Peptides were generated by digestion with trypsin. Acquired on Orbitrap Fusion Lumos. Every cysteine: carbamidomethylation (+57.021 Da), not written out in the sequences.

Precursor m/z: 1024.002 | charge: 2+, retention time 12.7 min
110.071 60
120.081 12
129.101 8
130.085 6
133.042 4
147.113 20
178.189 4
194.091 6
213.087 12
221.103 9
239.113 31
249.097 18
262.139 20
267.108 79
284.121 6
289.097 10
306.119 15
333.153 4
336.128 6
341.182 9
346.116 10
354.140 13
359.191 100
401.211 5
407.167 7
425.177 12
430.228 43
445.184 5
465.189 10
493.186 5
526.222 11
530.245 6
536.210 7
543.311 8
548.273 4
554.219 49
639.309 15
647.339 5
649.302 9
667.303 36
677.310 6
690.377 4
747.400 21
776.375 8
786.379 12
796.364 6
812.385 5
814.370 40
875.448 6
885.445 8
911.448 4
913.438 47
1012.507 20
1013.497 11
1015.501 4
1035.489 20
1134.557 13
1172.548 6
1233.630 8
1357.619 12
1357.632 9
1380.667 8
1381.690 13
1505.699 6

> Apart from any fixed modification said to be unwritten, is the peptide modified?
No modifications to list.

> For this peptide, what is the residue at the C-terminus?
Lysine, written K.

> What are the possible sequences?
  HESAEIFVVCQGFLAPDK (prob. 99%)

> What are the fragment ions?
359.191 [y3], 267.108 [b2], 110.071 [imm. H], 554.219 [b5], 913.438 [b8], 430.228 [y4], 814.370 [b7], 667.303 [b6], 239.113 [a2], 747.400 [y7], 147.113 [y1], 1035.489 [y9], 262.139 [y2], 1012.507 [b9], 249.097 [b2-H2O], 639.309 [a6], 1134.557 [y10], 354.140 [b3], 1357.619 [b12], 120.081 [imm. F], 425.177 [b4], 213.087 [internal PD], 786.379 [a7], 526.222 [a5], 289.097 [internal CQ], 346.116 [internal CQG], 341.182 [y3-H2O], 1233.630 [y11], 543.311 [y5], 129.101 [y1-H2O], 885.445 [a8], 407.167 [b4-H2O], 536.210 [b5-H2O], 130.085 [y1-NH3], 284.121 [internal APD], 796.364 [b7-H2O], 336.128 [b3-H2O], 493.186 [internal CQGF], 445.184 [internal VCQG], 690.377 [y6], 133.042 [imm. C(cam)], 333.153 [internal QGF]

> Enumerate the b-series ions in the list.
b2, b3, b4, b5, b6, b7, b8, b9 and b12.